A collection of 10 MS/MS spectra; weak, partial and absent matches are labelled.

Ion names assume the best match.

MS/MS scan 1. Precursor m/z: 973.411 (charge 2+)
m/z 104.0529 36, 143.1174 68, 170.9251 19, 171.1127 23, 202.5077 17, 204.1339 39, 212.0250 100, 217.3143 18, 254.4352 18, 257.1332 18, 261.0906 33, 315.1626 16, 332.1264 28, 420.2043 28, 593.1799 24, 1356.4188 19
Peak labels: 104.0529 imm M, 143.1174 a2+, 171.1127 b2+, 204.1339 y2+, 261.0906 int. ME, 315.1626 y3-H2O+, 332.1264 int. MEA, 420.2043 y4+
Hits:
#1 AVMEADC[+71.0371]ETETFQSEGK	toss-up

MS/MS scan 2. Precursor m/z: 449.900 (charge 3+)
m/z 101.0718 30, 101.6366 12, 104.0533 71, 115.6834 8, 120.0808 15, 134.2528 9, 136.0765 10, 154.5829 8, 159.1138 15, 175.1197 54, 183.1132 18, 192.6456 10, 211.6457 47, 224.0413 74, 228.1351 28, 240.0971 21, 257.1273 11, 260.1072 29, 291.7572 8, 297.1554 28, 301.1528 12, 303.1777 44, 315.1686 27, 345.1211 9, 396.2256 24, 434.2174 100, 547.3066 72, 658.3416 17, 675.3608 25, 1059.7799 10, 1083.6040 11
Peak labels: 101.0718 imm Q, 104.0533 imm M, 175.1197 y1+, 228.1351 b2+, 257.1273 int. QQ, 260.1072 int. MQ, 297.1554 b3-H2O+, 301.1528 int. NSV, 303.1777 y2+, 315.1686 b3+, 396.2256 b4-H2O+, 434.2174 y3+, 547.3066 y4+, 658.3416 y5-NH3+, 675.3608 y5+
Hits:
#1 LNSVMQQLMQR	near certain
Share of listed intensity explained: 67%
Bonds covered: 7 of 10

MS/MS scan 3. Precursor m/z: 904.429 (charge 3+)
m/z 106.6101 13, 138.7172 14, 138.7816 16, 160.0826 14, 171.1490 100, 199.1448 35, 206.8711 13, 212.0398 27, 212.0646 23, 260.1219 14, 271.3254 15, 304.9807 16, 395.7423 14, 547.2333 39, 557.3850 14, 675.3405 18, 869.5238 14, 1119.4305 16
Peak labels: 171.1490 a2+, 199.1448 b2+, 260.1219 int. TGT, 547.2333 y6+, 675.3405 y7+
Hits:
#1 VVTGTMTESMIHDYMNLIKPGETSG	toss-up

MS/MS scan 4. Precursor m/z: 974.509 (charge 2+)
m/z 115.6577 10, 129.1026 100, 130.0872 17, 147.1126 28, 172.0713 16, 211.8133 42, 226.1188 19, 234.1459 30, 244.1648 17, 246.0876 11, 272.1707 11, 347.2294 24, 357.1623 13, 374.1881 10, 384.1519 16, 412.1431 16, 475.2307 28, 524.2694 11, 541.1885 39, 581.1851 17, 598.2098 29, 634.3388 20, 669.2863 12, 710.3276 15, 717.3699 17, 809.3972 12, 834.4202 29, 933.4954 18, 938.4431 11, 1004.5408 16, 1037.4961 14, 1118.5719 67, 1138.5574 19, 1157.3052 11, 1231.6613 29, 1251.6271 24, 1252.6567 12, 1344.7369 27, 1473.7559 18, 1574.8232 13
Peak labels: 129.1026 y1-H2O+, 130.0872 y1-NH3+, 147.1126 y1+, 234.1459 y2+, 246.0876 b2+, 347.2294 y3+, 357.1623 b3-NH3+, 374.1881 b3+, 475.2307 b4+, 634.3388 y6+, 717.3699 b6+, 834.4202 y8+, 933.4954 y9+, 1004.5408 y10+, 1118.5719 y11+, 1231.6613 y12+, 1344.7369 y13+, 1473.7559 y14+, 1574.8232 y15+
Hits:
#1 MNKTELINAVAEASELSK	near certain
Share of listed intensity explained: 58%
Bonds covered: 13 of 17

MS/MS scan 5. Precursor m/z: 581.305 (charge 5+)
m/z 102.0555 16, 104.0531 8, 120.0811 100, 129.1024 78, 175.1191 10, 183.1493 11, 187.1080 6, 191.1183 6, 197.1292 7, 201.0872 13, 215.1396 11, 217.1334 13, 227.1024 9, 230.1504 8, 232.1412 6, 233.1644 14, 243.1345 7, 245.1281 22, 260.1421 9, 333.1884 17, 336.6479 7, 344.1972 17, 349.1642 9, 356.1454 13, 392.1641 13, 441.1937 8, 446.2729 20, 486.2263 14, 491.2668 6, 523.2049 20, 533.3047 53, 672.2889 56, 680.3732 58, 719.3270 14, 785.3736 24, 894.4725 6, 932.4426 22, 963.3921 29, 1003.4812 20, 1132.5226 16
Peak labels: 102.0555 imm E, 104.0531 imm M, 120.0811 imm F, 175.1191 y1+, 260.1421 b2+, 336.6479 y5++, 344.1972 int. PFV, 349.1642 y2+, 356.1454 int. PEE, 486.2263 y3+, 491.2668 int. PFVF, 672.2889 y5+, 785.3736 y6+, 932.4426 y7+, 1003.4812 y8+, 1132.5226 y9+
Hits:
#1 MKPFVFITKPIPEEIEAFIGEHC[+71.0371]R	very likely

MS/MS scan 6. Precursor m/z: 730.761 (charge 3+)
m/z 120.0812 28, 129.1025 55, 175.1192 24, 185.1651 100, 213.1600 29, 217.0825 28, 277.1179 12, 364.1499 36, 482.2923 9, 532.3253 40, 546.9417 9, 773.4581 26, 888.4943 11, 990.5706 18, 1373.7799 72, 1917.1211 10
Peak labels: 120.0812 imm F, 175.1192 y1+, 185.1651 a2+, 213.1600 b2+, 217.0825 int. SE, 277.1179 int. EF, 364.1499 int. SEF, 532.3253 y4+, 888.4943 y7+
Hits:
#1 IVSEFIKPFKIDQLPLFR	very likely
Share of listed intensity explained: 61%
Bonds covered: 4 of 17

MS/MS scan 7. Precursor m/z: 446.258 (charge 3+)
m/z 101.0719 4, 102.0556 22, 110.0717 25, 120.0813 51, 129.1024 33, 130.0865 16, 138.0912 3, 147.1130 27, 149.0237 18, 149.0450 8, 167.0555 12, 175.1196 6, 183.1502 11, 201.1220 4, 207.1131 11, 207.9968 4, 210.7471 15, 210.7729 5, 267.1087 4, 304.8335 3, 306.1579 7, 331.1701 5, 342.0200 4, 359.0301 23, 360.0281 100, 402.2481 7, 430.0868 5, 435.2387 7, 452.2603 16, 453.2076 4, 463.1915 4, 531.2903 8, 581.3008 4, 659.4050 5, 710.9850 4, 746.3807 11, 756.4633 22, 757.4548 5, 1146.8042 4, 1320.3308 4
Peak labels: 101.0719 imm Q, 102.0556 imm E, 110.0717 imm H, 129.1024 y1-H2O+, 130.0865 y1-NH3+, 147.1130 y1+, 201.1220 y4-NH3++, 331.1701 b6-NH3++, 435.2387 b4-NH3+, 452.2603 b4+, 453.2076 int. SVHE, 581.3008 b5+, 659.4050 y6+, 756.4633 y7+
Hits:
#1 KSVHEPLQTGIK	very likely
Share of listed intensity explained: 37%
Bonds covered: 4 of 11

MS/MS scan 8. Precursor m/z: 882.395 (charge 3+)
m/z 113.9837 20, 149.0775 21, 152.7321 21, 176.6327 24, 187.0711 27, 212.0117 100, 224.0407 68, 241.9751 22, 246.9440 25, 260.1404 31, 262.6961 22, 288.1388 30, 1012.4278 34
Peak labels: 187.0711 b2+, 1012.4278 y8+
Hits:
#1 EGVLC[+71.0371]LLSDSTNSENPEFTM[+15.9949]SER	toss-up

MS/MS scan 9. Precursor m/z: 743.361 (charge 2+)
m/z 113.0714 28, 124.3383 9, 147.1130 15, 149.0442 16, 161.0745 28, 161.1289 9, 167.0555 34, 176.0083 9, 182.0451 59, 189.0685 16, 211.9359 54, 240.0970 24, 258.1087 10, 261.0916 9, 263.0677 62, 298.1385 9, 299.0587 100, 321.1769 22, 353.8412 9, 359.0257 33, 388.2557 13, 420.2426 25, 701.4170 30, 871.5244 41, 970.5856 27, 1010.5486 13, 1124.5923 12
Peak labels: 147.1130 y1+, 263.0677 b2+, 298.1385 b3-CH4SO+, 321.1769 y3+, 420.2426 y4+, 1124.5923 y10+
Hits:
#1 DM(ox)VDTVEFLVSSK	very likely
Share of listed intensity explained: 20%
Bonds covered: 5 of 12

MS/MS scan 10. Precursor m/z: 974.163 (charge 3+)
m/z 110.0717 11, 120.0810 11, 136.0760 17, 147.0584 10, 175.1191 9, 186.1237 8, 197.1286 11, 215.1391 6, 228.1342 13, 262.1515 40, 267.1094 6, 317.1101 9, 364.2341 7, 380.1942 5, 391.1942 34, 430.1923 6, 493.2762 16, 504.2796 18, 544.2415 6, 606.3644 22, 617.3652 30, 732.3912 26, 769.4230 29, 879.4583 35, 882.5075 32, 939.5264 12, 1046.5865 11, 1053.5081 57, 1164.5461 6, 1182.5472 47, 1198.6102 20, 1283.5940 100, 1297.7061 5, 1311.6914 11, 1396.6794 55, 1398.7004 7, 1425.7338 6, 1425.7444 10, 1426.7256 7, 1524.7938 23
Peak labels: 110.0717 imm H, 120.0810 imm F, 136.0760 imm Y, 175.1191 y1+, 197.1286 int. LT-H2O, 215.1391 int. LT, 228.1342 int. LN, 262.1515 y2+, 267.1094 int. HE, 317.1101 int. GSGD, 364.2341 b3+, 380.1942 int. IHE, 391.1942 y3+, 493.2762 b4+, 504.2796 y4+, 606.3644 b5+, 617.3652 y5+, 732.3912 y6+, 769.4230 b6+, 879.4583 y7+, 882.5075 b7+, 939.5264 b8+, 1053.5081 y8+, 1164.5461 y9-H2O+, 1182.5472 y9+, 1198.6102 b11+, 1283.5940 y10+, 1311.6914 b12+, 1396.6794 y11+, 1425.7338 b13+, 1426.7256 b13+ M+1, 1524.7938 b14+
Hits:
#1 LIHELYLGSGDLNVLTEC[+71.0371]FDLLESR	very likely

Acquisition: The biological source of the sample is Bacillus subtilis subsp. subtilis str. 168. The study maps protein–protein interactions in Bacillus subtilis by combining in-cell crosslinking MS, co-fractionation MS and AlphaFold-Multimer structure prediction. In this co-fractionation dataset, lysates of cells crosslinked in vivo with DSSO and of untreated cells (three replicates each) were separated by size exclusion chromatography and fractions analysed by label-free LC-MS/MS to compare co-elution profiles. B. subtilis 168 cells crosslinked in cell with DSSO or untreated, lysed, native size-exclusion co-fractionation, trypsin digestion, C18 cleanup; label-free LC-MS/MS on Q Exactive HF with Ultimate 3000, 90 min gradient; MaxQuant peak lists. The proteins had been digested by trypsin.